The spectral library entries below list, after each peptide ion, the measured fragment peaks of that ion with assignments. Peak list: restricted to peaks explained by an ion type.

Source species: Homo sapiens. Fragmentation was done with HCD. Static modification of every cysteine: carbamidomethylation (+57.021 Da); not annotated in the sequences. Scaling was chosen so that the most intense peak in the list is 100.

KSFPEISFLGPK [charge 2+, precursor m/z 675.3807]
120.082 14% "Imm-F"
129.103 46% "y1-H2O"
147.114 11% "y1"
173.130 4% "internal IS-CO"
198.126 7% "b2-H2O"
199.109 6% "b2-NH3"
201.125 4% "internal IS"
216.136 8% "b2"
227.103 5% "internal PE"
244.168 7% "y2"
301.189 15% "y3"
345.193 8% "b3-H2O"
363.207 14% "b3"
414.274 9% "y4"
494.286 20% "y9++"
567.820 13% "y10++"
648.385 12% "y6"
666.377 11% "precursor-H2O++"
666.870 9% "precursor-NH3++"
761.463 13% "y7"
890.506 10% "y8"
987.559 100% "y9"
1106.592 4% "b10"
1134.632 23% "y10"
1221.663 40% "y11"
Reliability: 99%